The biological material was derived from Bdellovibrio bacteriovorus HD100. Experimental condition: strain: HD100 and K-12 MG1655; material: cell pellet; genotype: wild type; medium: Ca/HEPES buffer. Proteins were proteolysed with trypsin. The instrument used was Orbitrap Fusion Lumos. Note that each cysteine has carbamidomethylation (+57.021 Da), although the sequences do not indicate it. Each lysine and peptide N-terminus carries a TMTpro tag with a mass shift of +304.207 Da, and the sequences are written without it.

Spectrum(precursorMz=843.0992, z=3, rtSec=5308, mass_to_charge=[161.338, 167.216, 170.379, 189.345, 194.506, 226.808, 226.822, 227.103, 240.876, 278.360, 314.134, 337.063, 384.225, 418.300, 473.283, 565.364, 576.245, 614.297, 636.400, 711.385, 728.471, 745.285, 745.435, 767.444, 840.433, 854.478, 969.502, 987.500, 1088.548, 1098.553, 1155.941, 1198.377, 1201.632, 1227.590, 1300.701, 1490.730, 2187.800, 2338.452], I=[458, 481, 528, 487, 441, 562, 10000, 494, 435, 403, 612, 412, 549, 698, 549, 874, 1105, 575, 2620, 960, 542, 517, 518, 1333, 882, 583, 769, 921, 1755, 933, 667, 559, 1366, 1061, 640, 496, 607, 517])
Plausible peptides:
1. IFAMSDEEVLTFEHTALNR, 99%
Formula: C106[13C]7H176N26[15N]2O35S | Calculated monoisotopic mass: 2526.2749 Da | Matched intensity: 42% | Bond coverage: 14 of 18 | Protein: 4-hydroxy-tetrahydrodipicolinate reductase (dapB, Q6MRM8) | Protein's organism: Bdellovibrio bacteriovorus
What each peak is: 473.283 y4; 711.385 y6; 840.433 y7; 987.500 y8; 1088.548 y9; 1201.632 y10; 1300.701 y11; 418.300 b1; 565.364 b2; 636.400 b3; 767.444 b4; 854.478 b5; 969.502 b6; 1098.553 b7; 1227.590 b8